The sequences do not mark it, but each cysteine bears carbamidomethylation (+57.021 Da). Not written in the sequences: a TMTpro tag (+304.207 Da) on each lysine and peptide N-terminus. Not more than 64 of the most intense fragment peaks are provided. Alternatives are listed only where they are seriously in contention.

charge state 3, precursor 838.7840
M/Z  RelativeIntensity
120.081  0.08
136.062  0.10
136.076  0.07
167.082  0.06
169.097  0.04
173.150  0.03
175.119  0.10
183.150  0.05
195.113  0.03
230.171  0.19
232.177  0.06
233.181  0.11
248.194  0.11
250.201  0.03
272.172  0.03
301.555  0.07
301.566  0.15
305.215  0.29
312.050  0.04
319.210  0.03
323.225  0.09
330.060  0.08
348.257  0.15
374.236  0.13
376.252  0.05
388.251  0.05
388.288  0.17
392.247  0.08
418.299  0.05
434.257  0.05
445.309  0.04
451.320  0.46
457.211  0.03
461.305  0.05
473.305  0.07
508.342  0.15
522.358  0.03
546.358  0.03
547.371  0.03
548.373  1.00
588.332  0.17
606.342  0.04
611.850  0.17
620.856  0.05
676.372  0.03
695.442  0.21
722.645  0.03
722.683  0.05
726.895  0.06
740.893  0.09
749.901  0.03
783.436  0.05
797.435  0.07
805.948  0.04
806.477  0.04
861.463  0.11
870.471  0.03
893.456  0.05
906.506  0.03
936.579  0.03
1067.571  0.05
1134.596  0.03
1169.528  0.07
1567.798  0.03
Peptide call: S(ph)VDKSDEELQFPK - leaning, 65%; else SVDKS(ph)DEELQFPK - doubtful, 35%
The fragments leave the site open.
Organism: Mus musculus
Assigned peaks under the best match: 451.320: y1+, 548.373: y2+, 695.442: y3+, 936.579: y5+, 806.477: y4-NH3+, 906.506: y10-NH3++, 473.305: b2-H3PO4+, 588.332: b3-H3PO4+, 611.850: b6-H3PO4++, 676.372: b7-H3PO4++, 740.893: b8-H3PO4++, 797.435: b9-H3PO4++, 861.463: b10-H3PO4++, 120.081: Imm-F, 305.215: intact tag

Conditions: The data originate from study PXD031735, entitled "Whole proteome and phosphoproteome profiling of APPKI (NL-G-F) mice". Taxonomy: Mus musculus. Brains lysed, digested, labeled with 16 TMT tags and pooled; basic pH RP fractionation, 95% phosphopeptide enrichment and 5% whole proteome; nano-LC 2.5 h (proteome) or 4 h (phospho) gradient on Q Exactive HF. Cleavage enzyme: trypsin. Tandem mass spectra were obtained on Q Exactive HF by means of HCD fragmentation.